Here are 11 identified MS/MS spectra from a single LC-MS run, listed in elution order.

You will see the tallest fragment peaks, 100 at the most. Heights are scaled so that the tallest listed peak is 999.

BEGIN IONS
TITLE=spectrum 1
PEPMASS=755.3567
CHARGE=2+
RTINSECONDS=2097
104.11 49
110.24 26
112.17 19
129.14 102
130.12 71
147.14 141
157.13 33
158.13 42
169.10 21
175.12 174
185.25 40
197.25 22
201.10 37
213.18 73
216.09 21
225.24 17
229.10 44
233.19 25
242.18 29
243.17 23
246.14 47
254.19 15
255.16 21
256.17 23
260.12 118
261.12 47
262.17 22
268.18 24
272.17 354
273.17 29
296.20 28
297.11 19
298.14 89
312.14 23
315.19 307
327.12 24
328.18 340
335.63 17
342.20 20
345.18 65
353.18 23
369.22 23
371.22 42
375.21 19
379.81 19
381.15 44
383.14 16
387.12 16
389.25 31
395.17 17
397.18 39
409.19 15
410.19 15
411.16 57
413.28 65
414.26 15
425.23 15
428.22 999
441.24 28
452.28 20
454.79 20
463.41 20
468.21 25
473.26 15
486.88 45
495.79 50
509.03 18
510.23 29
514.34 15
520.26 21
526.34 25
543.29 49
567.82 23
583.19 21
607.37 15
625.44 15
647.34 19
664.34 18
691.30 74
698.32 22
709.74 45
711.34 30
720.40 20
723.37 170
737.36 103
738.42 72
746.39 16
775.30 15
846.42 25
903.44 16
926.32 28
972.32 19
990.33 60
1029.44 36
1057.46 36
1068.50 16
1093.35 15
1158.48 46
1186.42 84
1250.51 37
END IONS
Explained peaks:
- 147.14: y1
- 260.12: y2
- 389.25: y3
- 520.26: y4
- 990.33: b9
- 1250.51: b11
- 129.14: y1-H2O
- 242.18: y2-H2O
- 371.22: y3-H2O
- 233.19: a2
- 104.11: immonium M
Sequence: M(+15.99)IDRDQAGSMELK
Confidence in the match: good
Formula: C60H104N18O23S2; Backbone bonds with an ion: 4 of 12; Observed mass: 1508.699 Da

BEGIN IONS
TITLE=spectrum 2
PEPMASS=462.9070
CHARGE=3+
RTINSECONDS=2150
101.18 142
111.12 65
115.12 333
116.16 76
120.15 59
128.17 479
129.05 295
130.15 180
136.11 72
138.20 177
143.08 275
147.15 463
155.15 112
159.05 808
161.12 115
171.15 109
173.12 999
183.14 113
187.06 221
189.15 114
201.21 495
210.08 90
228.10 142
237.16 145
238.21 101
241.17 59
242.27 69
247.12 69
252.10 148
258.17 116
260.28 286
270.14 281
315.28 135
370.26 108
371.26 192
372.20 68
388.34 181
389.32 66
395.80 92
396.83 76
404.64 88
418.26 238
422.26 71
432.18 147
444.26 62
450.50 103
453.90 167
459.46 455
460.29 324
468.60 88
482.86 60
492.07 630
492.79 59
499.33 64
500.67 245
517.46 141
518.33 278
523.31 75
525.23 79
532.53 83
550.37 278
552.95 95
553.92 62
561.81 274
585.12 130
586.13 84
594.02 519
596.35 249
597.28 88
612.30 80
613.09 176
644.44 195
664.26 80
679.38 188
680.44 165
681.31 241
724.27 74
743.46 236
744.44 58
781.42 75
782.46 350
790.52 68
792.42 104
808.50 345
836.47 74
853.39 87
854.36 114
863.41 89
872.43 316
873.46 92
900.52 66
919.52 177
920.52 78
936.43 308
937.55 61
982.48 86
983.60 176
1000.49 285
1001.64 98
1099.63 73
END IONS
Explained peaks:
- 147.15: y1
- 260.28: y2
- 388.34: y3
- 459.46: y4
- 596.35: y5
- 743.46: y6
- 872.43: y7
- 1000.49: y8
- 1099.63: y9
- 550.37: y9 2+
- 594.02: y10 2+
- 201.21: b2
- 242.27: y2-H2O
- 371.26: y3-NH3
- 183.14: b2-H2O
- 270.14: b3-H2O
- 173.12: a2
- 370.26: y3-H2O or b4-NH3
- 500.67: y8 2+ or b9 2+
- 644.44: b6 or y11 2+
- 982.48: y8-H2O or b9-NH3
- 389.32: y3 isotope
- 597.28: y5 isotope
- 744.44: y6 isotope
- 873.46: y7 isotope
- 1001.64: y8 isotope
Sequence: VTSVQEM(+15.99)HAQIK
Confidence in the match: firm
Formula: C58H99N17O20S; Backbone bonds with an ion: 10 of 11; Observed mass: 1385.699 Da

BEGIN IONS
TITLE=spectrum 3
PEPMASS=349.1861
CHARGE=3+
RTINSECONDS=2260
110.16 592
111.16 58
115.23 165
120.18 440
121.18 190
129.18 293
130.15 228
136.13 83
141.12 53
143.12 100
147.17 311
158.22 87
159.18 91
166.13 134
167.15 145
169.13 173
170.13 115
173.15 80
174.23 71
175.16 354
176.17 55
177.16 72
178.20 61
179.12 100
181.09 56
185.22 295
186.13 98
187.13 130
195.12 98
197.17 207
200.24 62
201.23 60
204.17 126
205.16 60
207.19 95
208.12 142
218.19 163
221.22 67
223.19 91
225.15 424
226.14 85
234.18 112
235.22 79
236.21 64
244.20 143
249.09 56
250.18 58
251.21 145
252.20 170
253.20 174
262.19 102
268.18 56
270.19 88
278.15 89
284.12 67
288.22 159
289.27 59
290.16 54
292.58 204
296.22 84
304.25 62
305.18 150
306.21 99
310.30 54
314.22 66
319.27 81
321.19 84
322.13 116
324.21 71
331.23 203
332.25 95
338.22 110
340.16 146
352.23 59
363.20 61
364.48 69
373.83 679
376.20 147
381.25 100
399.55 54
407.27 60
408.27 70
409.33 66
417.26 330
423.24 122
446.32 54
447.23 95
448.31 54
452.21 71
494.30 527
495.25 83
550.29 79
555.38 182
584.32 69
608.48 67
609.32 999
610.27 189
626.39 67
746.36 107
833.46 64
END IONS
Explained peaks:
- 175.16: y1
- 322.13: y2
- 423.24: y3
- 494.30: y4
- 609.32: y5
- 746.36: y6
- 373.83: y6 2+
- 833.46: y7
- 417.26: y7 2+
- 195.12: b2-H2O
- 185.22: a2
- 305.18: y5 2+ or y2-NH3
- 110.16: immonium H
- 120.18: immonium F
- 495.25: y4 isotope
- 610.27: y5 isotope
Sequence: LVSHDATFR
Confidence in the match: firm
Formula: C46H72N14O14; Backbone bonds with an ion: 7 of 8; Observed mass: 1044.536 Da

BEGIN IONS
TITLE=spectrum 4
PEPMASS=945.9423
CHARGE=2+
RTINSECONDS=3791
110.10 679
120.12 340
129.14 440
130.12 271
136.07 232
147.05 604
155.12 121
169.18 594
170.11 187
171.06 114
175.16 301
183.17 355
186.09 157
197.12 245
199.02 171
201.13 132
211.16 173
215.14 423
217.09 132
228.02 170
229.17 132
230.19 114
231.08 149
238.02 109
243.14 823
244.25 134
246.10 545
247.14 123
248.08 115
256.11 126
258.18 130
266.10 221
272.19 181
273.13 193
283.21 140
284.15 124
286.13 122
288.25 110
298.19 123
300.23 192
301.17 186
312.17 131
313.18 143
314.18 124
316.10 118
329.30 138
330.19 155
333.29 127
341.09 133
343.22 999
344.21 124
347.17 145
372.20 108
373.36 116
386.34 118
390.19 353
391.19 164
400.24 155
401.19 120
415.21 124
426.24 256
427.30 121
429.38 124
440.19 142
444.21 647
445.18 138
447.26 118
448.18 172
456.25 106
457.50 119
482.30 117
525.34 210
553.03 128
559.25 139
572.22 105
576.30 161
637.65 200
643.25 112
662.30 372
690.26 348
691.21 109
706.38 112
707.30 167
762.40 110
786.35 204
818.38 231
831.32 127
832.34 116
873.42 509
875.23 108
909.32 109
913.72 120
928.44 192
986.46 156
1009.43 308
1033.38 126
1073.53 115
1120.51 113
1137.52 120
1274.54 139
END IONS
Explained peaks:
- 147.05: y1
- 246.10: y2
- 343.22: y3
- 444.21: y4
- 559.25: y5
- 706.38: y6
- 1073.53: y9
- 243.14: b2
- 390.19: b3
- 690.26: b5
- 818.38: b6
- 129.14: y1-H2O
- 372.20: b3-H2O
- 215.14: a2
- 662.30: a5
- 426.24: y4-H2O or y7-H2O 2+
- 110.10: immonium H
- 120.12: immonium F
- 136.07: immonium Y
- 445.18: y4 isotope
- 691.21: b5 isotope
Sequence: LEFYHQGM(+15.99)YFDTPVK
Confidence in the match: firm
Formula: C89H123N19O25S; Backbone bonds with an ion: 10 of 14; Observed mass: 1889.870 Da

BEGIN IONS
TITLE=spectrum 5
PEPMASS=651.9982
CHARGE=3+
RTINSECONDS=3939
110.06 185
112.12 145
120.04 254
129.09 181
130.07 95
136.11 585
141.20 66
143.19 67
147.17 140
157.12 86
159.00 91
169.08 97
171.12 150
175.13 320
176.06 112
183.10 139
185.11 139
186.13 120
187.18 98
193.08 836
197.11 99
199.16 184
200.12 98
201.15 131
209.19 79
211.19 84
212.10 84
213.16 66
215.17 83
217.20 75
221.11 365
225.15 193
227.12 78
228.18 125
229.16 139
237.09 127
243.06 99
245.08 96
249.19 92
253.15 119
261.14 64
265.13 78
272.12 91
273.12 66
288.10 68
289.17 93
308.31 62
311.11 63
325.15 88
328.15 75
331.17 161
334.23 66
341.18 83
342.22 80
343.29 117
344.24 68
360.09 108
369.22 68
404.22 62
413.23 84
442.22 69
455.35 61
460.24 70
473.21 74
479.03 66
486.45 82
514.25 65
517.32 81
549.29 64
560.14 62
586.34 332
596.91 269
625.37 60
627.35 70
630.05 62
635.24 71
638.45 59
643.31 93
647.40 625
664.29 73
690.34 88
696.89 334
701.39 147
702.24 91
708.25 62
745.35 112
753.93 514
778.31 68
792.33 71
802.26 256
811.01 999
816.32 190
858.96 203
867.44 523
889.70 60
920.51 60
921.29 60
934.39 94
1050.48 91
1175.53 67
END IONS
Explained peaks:
- 175.13: y1
- 289.17: y2
- 360.09: y3
- 473.21: y4
- 586.34: y5
- 701.39: y6
- 816.32: y7
- 325.15: y8 3+
- 596.91: y10 2+
- 647.40: y11 2+
- 696.89: y12 2+
- 753.93: y13 2+
- 811.01: y14 2+
- 867.44: y15 2+
- 221.11: b2
- 334.23: b3
- 157.12: y1-H2O
- 272.12: y2-NH3
- 455.35: y4-H2O
- 1175.53: y10-NH3
- 643.31: b6-H2O
- 193.08: a2
- 136.11: immonium Y
Sequence: GYLNNVTGYRDDLLANR
Confidence in the match: firm
Formula: C84H132N26O28; Backbone bonds with an ion: 14 of 16; Observed mass: 1952.973 Da

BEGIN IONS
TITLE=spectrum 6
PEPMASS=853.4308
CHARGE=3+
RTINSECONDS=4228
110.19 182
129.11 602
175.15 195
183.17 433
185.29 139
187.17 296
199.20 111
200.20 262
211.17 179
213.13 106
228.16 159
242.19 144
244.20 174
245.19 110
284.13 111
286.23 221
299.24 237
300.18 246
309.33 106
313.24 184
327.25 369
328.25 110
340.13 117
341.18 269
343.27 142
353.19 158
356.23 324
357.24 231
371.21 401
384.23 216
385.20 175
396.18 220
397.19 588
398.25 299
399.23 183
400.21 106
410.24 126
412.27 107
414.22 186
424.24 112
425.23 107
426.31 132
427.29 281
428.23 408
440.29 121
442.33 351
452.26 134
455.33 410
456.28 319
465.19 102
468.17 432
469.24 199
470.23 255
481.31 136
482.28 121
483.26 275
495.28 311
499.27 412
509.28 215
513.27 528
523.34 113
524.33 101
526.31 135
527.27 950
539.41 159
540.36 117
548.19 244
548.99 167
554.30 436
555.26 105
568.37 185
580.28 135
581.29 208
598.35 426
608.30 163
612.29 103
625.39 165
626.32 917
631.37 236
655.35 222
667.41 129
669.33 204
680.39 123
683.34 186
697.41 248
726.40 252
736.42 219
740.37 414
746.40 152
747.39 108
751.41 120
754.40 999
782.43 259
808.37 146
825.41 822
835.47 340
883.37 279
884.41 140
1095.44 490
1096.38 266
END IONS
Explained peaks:
- 175.15: y1
- 631.37: y5
- 746.40: y6
- 883.37: y7
- 442.33: y7 2+
- 1095.44: y9
- 740.37: y21 3+
- 211.17: b2
- 340.13: b3
- 397.19: b4
- 468.17: b5
- 581.29: b6
- 183.17: a2
- 110.19: immonium H
- 884.41: y7 isotope
- 1096.38: y9 isotope
Sequence: (-17.03)-QVEGALEGVKPDASVPDHDTELLR
Confidence in the match: firm
Formula: C110H176N30O40; Backbone bonds with an ion: 10 of 23; Observed mass: 2557.271 Da

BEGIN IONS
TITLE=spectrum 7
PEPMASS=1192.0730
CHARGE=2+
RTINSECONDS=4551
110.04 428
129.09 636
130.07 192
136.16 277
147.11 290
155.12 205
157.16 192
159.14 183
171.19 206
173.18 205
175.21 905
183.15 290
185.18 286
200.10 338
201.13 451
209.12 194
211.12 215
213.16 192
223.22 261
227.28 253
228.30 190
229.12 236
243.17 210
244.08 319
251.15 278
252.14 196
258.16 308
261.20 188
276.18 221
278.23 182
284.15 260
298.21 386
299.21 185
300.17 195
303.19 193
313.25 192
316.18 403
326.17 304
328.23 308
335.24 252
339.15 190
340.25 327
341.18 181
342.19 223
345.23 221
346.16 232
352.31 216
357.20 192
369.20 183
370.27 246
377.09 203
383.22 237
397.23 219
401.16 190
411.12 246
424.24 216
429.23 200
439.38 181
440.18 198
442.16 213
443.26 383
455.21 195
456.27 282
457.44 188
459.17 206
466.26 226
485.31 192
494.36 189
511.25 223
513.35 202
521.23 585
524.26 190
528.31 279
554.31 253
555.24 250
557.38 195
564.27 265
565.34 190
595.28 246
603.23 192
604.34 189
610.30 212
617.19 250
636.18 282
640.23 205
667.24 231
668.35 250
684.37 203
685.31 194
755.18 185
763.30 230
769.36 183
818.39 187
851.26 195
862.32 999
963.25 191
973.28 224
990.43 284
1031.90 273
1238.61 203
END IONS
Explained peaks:
- 147.11: y1
- 278.23: y2
- 335.24: y3
- 521.23: y4
- 636.18: y5
- 862.32: y7
- 990.43: y8
- 1238.61: y10
- 200.10: b2
- 328.23: b3
- 443.26: b4
- 685.31: b6
- 129.09: y1-H2O
- 183.15: b2-NH3
- 668.35: b6-NH3
- 300.17: a3
- 528.31: a5
- 159.14: immonium W
Sequence: AKQDLEM(+15.99)EALTFKPEDWGMK
Confidence in the match: firm
Formula: C105H163N25O34S2; Backbone bonds with an ion: 12 of 19; Observed mass: 2382.131 Da

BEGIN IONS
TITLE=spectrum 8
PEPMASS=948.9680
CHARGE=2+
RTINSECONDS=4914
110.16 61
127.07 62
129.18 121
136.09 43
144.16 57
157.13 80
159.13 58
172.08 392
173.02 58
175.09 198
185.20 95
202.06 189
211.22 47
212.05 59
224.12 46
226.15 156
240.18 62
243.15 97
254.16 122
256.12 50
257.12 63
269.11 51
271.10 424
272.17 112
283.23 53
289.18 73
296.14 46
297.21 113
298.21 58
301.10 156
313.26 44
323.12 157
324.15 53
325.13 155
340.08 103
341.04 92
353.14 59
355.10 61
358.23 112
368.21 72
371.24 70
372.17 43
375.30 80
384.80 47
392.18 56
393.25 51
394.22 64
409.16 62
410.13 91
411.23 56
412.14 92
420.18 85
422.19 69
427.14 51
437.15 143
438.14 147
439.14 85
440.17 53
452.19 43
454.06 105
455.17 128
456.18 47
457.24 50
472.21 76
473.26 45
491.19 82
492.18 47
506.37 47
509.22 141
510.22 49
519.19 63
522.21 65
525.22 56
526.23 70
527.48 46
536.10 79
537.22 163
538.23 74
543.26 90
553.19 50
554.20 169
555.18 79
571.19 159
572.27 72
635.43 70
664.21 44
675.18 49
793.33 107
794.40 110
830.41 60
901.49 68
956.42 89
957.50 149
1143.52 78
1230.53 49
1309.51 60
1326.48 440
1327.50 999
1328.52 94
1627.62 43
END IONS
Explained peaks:
- 175.09: y1
- 375.30: y3
- 522.21: y4
- 635.43: y5
- 793.33: y7
- 956.42: y8
- 1326.48: y11
- 172.08: b2
- 271.10: b3
- 358.23: b4
- 472.21: b5
- 571.19: b6
- 157.13: y1-H2O
- 1309.51: y11-NH3
- 254.16: b3-NH3
- 340.08: b4-H2O
- 454.06: b5-H2O
- 455.17: b5-NH3
- 553.19: b6-H2O
- 554.20: b6-NH3
- 1143.52: b11-H2O
- 144.16: a2
- 243.15: a3
- 543.26: a6
- 136.09: immonium Y
- 159.13: immonium W
- 456.18: b5-NH3 isotope
- 555.18: b6-NH3 isotope
- 572.27: b6 isotope
Sequence: NGVSNVPSWYGTLFAER
Confidence in the match: firm
Formula: C86H125N23O26; Backbone bonds with an ion: 11 of 16; Protein's organism: Salmonella phage; Observed mass: 1895.921 Da

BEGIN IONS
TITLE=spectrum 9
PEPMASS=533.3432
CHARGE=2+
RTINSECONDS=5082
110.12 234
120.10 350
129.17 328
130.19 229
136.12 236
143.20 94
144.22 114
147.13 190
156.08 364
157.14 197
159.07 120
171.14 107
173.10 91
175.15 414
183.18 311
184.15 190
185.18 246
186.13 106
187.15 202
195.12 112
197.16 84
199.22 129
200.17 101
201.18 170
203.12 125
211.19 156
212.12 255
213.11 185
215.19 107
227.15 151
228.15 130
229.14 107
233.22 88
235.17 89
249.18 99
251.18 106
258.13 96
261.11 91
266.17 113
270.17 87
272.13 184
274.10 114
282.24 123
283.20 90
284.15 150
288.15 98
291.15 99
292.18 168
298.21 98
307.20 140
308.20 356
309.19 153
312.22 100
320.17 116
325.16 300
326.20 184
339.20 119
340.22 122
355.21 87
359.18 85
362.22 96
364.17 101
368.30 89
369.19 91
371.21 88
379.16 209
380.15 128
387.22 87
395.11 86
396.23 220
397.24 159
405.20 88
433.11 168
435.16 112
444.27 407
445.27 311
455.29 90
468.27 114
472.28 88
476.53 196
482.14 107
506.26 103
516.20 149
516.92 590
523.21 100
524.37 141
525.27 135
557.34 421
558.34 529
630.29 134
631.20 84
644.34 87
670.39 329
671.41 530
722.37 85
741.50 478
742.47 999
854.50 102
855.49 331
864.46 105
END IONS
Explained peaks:
- 175.15: y1
- 288.15: y2
- 387.22: y3
- 444.27: y4
- 557.34: y5
- 670.39: y6
- 741.50: y7
- 854.50: y8
- 212.12: b2
- 325.16: b3
- 396.23: b4
- 270.17: y2-H2O
- 195.12: b2-NH3
- 307.20: b3-H2O
- 308.20: b3-NH3
- 379.16: b4-NH3
- 524.37: precursor-H2O 2+
Sequence: NPLAILGVLR
Confidence in the match: firm
Formula: C49H88N14O12; Backbone bonds with an ion: 8 of 9; Observed mass: 1064.672 Da

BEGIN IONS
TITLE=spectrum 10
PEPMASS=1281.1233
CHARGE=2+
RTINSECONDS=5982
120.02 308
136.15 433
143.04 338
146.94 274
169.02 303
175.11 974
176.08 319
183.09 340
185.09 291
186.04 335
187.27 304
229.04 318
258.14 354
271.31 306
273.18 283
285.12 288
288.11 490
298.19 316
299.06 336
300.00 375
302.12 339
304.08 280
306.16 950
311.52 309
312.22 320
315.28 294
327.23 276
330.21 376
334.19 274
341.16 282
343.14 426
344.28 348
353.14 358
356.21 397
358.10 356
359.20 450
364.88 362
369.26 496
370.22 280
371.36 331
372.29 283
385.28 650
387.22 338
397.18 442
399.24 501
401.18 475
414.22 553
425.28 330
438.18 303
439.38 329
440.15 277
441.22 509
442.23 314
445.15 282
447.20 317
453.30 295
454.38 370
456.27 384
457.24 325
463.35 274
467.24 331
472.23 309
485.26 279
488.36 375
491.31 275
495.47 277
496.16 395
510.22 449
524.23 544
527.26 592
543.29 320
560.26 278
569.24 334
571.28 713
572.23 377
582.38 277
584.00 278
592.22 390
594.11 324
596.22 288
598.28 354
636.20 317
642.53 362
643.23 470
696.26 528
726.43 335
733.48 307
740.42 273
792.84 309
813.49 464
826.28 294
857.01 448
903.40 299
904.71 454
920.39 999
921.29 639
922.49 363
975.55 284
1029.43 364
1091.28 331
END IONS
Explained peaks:
- 175.11: y1
- 288.11: y2
- 385.28: y3
- 571.28: y4
- 813.49: y6
- 186.04: b2
- 414.22: b4
- 527.26: b5
- 598.28: b6
- 169.02: b2-NH3
- 397.18: b4-NH3
- 510.22: b5-NH3
- 136.15: immonium Y
Sequence: ANLDLASVTPELDMYDQNWPIR
Confidence in the match: firm
Formula: C113H173N29O37S; Backbone bonds with an ion: 9 of 21; Observed mass: 2560.232 Da

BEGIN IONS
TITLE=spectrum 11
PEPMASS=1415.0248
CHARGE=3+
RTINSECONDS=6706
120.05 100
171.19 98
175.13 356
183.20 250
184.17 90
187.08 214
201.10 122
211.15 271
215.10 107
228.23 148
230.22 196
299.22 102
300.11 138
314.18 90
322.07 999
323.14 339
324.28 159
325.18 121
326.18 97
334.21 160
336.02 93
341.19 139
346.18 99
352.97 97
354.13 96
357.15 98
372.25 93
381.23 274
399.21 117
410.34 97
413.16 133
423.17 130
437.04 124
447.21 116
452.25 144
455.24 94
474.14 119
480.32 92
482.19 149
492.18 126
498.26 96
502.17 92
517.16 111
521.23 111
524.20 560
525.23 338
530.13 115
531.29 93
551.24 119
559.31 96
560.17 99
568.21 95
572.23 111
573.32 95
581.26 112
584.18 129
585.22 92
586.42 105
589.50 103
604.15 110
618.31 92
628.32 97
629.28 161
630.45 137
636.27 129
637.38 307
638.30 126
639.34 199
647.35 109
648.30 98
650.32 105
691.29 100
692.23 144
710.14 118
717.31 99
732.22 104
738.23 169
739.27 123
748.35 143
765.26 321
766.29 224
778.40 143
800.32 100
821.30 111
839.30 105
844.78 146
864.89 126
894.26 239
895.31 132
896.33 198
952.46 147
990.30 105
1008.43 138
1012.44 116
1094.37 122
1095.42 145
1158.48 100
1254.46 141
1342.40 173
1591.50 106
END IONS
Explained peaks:
- 175.13: y1
- 322.07: y2
- 437.04: y3
- 524.20: y4
- 637.38: y5
- 765.26: y6
- 894.26: y7
- 1094.37: y9
- 1254.46: y10
- 1591.50: y13
- 171.19: b2
- 300.11: b3
- 447.21: b4
- 647.35: b6
- 530.13: b5-H2O
- 629.28: b6-H2O
- 120.05: immonium F
- 638.30: y5 isotope
- 895.31: y7 isotope
Sequence: LGEFTVPEHQFVTLEDTPLLGVTQSYSC(+57.02)SLEQISDFR
Confidence in the match: good
Formula: C189H288N46O63S; Backbone bonds with an ion: 14 of 36; Observed mass: 4242.053 Da

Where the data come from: Sample from Salmonella phage SPN3US. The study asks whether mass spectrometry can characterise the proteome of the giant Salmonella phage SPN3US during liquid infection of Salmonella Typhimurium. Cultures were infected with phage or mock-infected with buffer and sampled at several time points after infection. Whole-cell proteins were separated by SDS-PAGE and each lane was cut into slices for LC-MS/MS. Experimental condition: material: cells; medium: M9CA medium with glucose. Enzyme used for proteolysis: trypsin. Which instrument? Orbitrap Fusion Lumos. MS2 resolution: low (0.5 m/z tolerance).